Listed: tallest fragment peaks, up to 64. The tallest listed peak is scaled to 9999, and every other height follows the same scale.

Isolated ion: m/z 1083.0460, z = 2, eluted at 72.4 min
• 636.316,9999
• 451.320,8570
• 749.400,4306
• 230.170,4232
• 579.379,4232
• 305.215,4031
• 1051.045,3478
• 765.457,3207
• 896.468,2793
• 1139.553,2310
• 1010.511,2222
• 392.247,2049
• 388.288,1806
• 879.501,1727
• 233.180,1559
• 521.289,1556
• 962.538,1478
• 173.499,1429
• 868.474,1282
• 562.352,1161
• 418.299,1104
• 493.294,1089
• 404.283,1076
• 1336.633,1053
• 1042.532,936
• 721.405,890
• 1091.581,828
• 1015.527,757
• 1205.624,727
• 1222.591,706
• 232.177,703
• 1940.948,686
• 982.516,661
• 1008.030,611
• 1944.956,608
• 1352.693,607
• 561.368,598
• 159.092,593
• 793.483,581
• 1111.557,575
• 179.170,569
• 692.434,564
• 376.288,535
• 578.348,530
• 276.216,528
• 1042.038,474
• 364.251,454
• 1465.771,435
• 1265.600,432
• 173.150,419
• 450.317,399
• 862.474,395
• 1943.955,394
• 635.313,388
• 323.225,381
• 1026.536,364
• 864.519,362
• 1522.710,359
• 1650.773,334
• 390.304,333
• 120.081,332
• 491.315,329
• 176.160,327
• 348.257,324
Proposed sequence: (tmtpro)-SEDLFNEM(ox)NWQK(tmtpro) (prob. 0.99)
PTMs: a TMTpro tag on the N-terminus, oxidation on M8 and a TMTpro tag on K12
Chemical formula: C83[13C]14H147N19[15N]4O30S
Monoisotopic mass: 2164.0756 Da
Precursor error: +0.9 ppm
Bond coverage: 11 of 11
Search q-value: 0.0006
Measured neutral mass: 2164.077 Da
Interpreted peaks: 120.081 (immonium F) | 159.092 (immonium W) | 305.215 (intact tag) | 364.251 (a1) | 392.247 (b1) | 451.320 (y1) | 493.294 (a2) | 521.289 (b2) | 561.368 (y2-H2O) | 562.352 (y2-NH3) | 579.379 (y2) | 635.313 (y7²⁺) | 636.316 (b3) | 721.405 (a4) | 749.400 (b4) | 765.457 (y3) | 862.474 (y4-NH3) | 868.474 (a5) | 879.501 (y4) | 896.468 (b5) | 962.538 (y5-CH4SO) | 982.516 (a6) | 1010.511 (b6) | 1026.536 (y5) | 1051.045 (p-CH4SO²⁺) | 1091.581 (y6-CH4SO) | 1111.557 (a7) | 1139.553 (b7) | 1205.624 (y7-CH4SO) | 1222.591 (b8-CH4SO) | 1336.633 (b9-CH4SO) | 1352.693 (y8-CH4SO) | 1465.771 (y9-CH4SO) | 1522.710 (b10-CH4SO) | 1650.773 (b11-CH4SO)

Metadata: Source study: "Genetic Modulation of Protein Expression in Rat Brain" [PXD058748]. Material from Rattus norvegicus was analysed. Sample conditions: material: whole brain. The protease used was trypsin. For these measurements the instrument was Orbitrap Fusion and fragmentation was done by HCD.